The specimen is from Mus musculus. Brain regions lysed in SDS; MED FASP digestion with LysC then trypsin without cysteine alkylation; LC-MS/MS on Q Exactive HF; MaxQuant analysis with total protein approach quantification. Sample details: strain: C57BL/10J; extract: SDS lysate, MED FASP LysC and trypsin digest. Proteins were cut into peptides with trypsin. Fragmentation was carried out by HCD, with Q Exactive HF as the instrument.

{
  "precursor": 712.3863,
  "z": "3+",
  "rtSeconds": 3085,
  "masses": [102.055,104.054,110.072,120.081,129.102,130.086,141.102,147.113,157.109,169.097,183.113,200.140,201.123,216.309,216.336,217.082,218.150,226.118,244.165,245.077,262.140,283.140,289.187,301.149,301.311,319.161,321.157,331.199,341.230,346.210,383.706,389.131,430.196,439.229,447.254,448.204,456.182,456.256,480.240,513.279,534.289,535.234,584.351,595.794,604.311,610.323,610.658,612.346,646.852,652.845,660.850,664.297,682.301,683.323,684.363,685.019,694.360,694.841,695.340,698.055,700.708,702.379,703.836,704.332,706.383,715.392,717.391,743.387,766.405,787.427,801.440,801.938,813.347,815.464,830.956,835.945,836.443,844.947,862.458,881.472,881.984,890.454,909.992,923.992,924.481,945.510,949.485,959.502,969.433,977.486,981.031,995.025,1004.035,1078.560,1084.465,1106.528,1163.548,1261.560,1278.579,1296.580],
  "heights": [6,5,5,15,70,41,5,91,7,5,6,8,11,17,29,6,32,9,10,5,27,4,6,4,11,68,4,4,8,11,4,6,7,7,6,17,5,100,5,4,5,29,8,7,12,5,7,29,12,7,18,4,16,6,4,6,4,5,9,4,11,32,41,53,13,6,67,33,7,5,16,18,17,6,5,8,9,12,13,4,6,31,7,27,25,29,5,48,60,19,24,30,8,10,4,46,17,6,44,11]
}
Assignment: LWRD[-18.0106]GRGAAQNIIPASTGAAK
Match probability: 80%
Precursor neutral mass: 2134.137 Da
Explained peaks:
y1: 147.113
y2: 218.150
y3: 289.187
y4: 346.210
y5: 447.254
y6: 534.289
y8: 702.379
y9: 815.464
b6: 766.405
b6²⁺: 383.706
b11²⁺: 604.311
b12²⁺: 660.850
b13²⁺: 717.391
b15²⁺: 801.440
b16²⁺: 844.947
b18²⁺: 923.992
b19²⁺: 959.502
b20²⁺: 995.025
y1-H2O: 129.102
y1-NH3: 130.086
y2-H2O: 200.140
y2-NH3: 201.123
y8-H2O: 684.363
y10-NH3²⁺: 456.256
y11-NH3²⁺: 513.279
y13-H2O²⁺: 612.346
y19-NH3²⁺: 909.992
b8-NH3²⁺: 439.229
b11-NH3²⁺: 595.794
b16-H2O²⁺: 835.945
b16-NH3²⁺: 836.443
prec-H2O³⁺: 706.383
internal TGAA: 301.149
b15²⁺ 13C: 801.938